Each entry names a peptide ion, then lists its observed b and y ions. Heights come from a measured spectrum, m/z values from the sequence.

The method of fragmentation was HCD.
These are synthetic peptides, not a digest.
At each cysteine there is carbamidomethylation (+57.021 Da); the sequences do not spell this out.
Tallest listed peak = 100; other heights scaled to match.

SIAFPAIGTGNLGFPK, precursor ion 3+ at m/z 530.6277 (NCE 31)
  m/z=147.113, I=26 [y1]
  m/z=201.123, I=100 [b2]
  m/z=244.166, I=65 [y2]
  m/z=272.160, I=38 [b3]
  m/z=391.234, I=12 [y3]
  m/z=419.229, I=9 [b4]
  m/z=448.255, I=15 [y4]
  m/z=516.282, I=6 [b5]
  m/z=561.340, I=9 [y5]
  m/z=586.327, I=6 [y12++]
  m/z=587.319, I=9 [b6]
  m/z=675.382, I=9 [y6]
  m/z=695.380, I=9 [y14++]
  m/z=732.404, I=15 [y7]
  m/z=890.473, I=29 [y9]
  m/z=1003.557, I=9 [y10]

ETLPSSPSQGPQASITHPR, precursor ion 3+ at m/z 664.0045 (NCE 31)
  m/z=231.098, I=15 [b2]
  m/z=255.643, I=2 [y4++]
  m/z=272.172, I=24 [y2]
  m/z=344.182, I=2 [b3]
  m/z=355.701, I=4 [y6++]
  m/z=391.219, I=3 [y7++]
  m/z=409.231, I=10 [y3]
  m/z=503.775, I=8 [y9++]
  m/z=510.278, I=18 [y4]
  m/z=532.286, I=6 [y10++]
  m/z=596.315, I=4 [y11++]
  m/z=623.362, I=9 [y5]
  m/z=639.831, I=4 [y12++]
  m/z=688.357, I=56 [y13++]
  m/z=710.394, I=21 [y6]
  m/z=731.873, I=24 [y14++]
  m/z=775.390, I=14 [y15++]
  m/z=781.432, I=17 [y7]
  m/z=823.916, I=100 [y16++]
  m/z=880.458, I=6 [y17++]
  m/z=909.490, I=4 [y8]
  m/z=1006.543, I=12 [y9]
  m/z=1063.564, I=18 [y10]
  m/z=1191.623, I=3 [y11]
  m/z=1278.655, I=2 [y12]
  m/z=1375.708, I=5 [y13]

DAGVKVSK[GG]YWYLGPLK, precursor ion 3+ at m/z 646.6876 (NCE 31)
  m/z=147.113, I=11 [y1]
  m/z=187.071, I=25 [b2]
  m/z=244.093, I=25 [b3]
  m/z=260.197, I=3 [y2]
  m/z=343.161, I=13 [b4]
  m/z=357.250, I=13 [y3]
  m/z=414.271, I=47 [y4]
  m/z=438.753, I=2 [y7++]
  m/z=450.251, I=3 [b8++]
  m/z=520.284, I=1 [y8++]
  m/z=527.355, I=39 [y5]
  m/z=531.783, I=1 [b9++]
  m/z=570.325, I=13 [b6]
  m/z=624.822, I=7 [b10++]
  m/z=641.353, I=4 [y9++]
  m/z=657.357, I=9 [b7]
  m/z=684.869, I=3 [y10++]
  m/z=690.419, I=65 [y6]
  m/z=706.354, I=4 [b11++]
  m/z=734.403, I=3 [y11++]
  m/z=762.896, I=3 [b12++]
  m/z=798.451, I=18 [y12++]
  m/z=847.985, I=8 [y13++]
  m/z=876.498, I=100 [y7]
  m/z=899.495, I=7 [b8]
  m/z=912.014, I=1 [y15++]
  m/z=1039.561, I=24 [y8]
  m/z=1062.558, I=9 [b9]
  m/z=1368.731, I=4 [y10]
  m/z=1467.799, I=3 [y11]